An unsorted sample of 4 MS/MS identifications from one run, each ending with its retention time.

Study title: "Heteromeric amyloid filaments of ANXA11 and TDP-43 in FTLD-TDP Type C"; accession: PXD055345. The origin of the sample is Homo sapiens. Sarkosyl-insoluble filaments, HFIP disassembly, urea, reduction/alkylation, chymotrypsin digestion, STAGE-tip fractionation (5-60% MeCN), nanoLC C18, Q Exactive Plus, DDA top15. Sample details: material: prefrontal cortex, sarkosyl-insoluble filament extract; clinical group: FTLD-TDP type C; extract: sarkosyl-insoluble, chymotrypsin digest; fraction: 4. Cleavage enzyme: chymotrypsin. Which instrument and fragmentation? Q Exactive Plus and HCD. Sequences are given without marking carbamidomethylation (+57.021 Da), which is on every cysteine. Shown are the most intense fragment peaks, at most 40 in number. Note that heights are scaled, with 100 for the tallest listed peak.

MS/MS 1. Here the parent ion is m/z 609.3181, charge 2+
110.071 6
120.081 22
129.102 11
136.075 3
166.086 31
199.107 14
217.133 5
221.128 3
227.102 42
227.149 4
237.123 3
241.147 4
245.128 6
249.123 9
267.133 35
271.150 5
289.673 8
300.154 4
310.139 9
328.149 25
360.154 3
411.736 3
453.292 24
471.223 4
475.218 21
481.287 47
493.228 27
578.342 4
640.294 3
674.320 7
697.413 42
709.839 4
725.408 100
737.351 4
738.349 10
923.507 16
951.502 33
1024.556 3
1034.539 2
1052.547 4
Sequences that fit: {"RNPIPFPETF": 0.99}
Annotation: immonium F at 120.081, y(1) at 166.086, int(PE-28) at 199.107, int(PF-28) at 217.133, int(PE) at 227.102, int(PF) at 245.128, y(2)-18 at 249.123, y(2) at 267.133, b(2) at 271.150, b(5)^2 at 289.673, int(PET-18) at 310.139, int(PET) at 328.149, b(7)^2 at 411.736, a(4) at 453.292, int(PFPE) at 471.223, y(4)-18 at 475.218, b(4) at 481.287, y(4) at 493.228, b(5) at 578.342, y(5) at 640.294, a(6) at 697.413, b(6) at 725.408, y(6) at 737.351, a(8) at 923.507, b(8) at 951.502, a(9) at 1024.556, b(9)-18 at 1034.539, b(9) at 1052.547
RT: 92.4 min

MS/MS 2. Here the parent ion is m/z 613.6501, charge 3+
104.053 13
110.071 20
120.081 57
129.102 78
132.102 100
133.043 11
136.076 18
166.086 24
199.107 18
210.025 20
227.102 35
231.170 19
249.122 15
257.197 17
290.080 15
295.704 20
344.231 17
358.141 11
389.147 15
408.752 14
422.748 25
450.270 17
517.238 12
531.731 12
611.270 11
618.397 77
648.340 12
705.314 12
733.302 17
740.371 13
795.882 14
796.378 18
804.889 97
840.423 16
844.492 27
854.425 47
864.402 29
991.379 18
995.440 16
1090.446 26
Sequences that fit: {"KKTFLPEMSEKCEVL": 0.99}
Annotation: immonium M at 104.053, immonium F at 120.081, b(2)^2 at 129.102, y(1) at 132.102, immonium C(cam) at 133.043, int(PE-28) at 199.107, int(PE) at 227.102, y(2) at 231.170, int(TF) at 249.122, b(2) at 257.197, int(CE) at 290.080, int(PEM) at 358.141, int(CEV) at 389.147, b(7)^2 at 422.748, b(5) at 618.397, y(5) at 648.340, b(12)^2 at 740.371, b(13)-18^2 at 795.882, b(13)-17^2 at 796.378, b(13)^2 at 804.889, b(7) at 844.492, b(14)^2 at 854.425
RT: 71.3 min

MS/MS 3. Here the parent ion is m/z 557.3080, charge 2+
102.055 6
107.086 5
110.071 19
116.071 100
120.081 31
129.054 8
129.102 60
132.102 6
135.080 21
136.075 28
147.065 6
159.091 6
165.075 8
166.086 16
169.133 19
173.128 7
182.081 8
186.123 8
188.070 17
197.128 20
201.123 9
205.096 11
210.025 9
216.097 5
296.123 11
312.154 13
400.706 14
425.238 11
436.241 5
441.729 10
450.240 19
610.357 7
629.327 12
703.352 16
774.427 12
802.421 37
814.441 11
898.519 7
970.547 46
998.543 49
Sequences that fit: {"TNTMRVVPVP": 0.99}
Annotation: y(1) at 116.071, y(2)-18 at 197.128, b(2) at 216.097, b(8)-17^2 at 441.729, b(8)^2 at 450.240, b(6) at 703.352, a(7) at 774.427, b(7) at 802.421, y(8) at 898.519, a(9) at 970.547, b(9) at 998.543
RT: 66.0 min

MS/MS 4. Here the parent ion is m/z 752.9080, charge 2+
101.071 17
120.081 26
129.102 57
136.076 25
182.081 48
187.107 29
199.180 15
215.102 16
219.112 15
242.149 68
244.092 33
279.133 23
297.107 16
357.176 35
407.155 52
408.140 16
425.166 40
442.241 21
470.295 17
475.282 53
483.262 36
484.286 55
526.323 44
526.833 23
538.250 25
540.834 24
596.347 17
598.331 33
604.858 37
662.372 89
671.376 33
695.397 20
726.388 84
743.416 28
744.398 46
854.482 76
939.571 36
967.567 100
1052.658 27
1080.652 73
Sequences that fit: {"DVARGVQKILQDY": 0.99}
Annotation: immonium Q at 101.071, immonium Y at 136.076, y(1) at 182.081, a(2) at 187.107, b(2) at 215.102, int(LQ) at 242.149, int(QD) at 244.092, y(2) at 297.107, int(LQD) at 357.176, y(3)-18 at 407.155, y(3)-17 at 408.140, y(3) at 425.166, b(4) at 442.241, b(9)-18^2 at 475.282, b(9)^2 at 484.286, y(4) at 538.250, b(10)^2 at 540.834, b(11)-17^2 at 596.347, b(6) at 598.331, b(11)^2 at 604.858, b(12)^2 at 662.372, y(12)^2 at 695.397, b(7) at 726.388, prec-17^2 at 744.398, b(8) at 854.482, a(9) at 939.571, b(9) at 967.567, a(10) at 1052.658, b(10) at 1080.652
RT: 87.8 min